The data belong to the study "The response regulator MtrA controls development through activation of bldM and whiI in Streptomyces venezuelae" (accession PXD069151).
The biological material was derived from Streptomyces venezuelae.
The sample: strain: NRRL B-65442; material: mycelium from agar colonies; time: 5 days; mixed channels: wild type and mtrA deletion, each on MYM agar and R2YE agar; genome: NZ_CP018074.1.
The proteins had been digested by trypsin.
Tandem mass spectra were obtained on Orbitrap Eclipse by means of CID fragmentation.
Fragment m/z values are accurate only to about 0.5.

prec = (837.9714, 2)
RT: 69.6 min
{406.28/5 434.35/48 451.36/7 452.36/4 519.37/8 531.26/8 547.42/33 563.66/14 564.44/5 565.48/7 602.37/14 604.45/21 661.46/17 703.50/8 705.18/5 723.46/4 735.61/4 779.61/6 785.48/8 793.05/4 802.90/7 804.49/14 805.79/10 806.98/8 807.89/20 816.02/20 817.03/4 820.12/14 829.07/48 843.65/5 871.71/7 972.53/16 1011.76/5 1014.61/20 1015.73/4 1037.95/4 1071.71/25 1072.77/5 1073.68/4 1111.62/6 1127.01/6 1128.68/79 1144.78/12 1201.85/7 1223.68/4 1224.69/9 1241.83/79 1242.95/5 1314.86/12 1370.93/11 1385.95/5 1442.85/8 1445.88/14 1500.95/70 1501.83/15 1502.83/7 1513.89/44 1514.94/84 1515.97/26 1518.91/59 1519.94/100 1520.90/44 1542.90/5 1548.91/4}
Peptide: [+304.2071]-ELGGPLTTAGLADR
Estimated probability: 99%
Monoisotopic mass: 1673.9273 Da
Intensity explained: 52%
Bonds covered: 12 of 13
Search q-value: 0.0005
Species: Streptomyces venezuelae
Ion assignments: 1241.83 y13 | 1128.68 y12 | 1500.95 b13 | 434.35 b1 | 829.07 parent-H2O^2+ | 547.42 b2 | 1071.71 y11 | 604.45 b3 | 1014.61 y10 | 661.46 b4 | 972.53 b7 | 1501.83 b13 13C | 602.37 y6 | 804.49 y8 | 1314.86 b11 | 1144.78 b9 | 1224.69 y13-NH3 | 703.50 y7 | 531.26 y5 | 519.37 a2 | 1201.85 b10 | 871.71 b6 | 1111.62 y12-NH3 | 1242.95 y13 13C | 1072.77 y11 13C | 1385.95 b12 | 406.28 a1 | 843.65 a6 | 1073.68 b8 | 1223.68 y13-H2O | 1015.73 y10 13C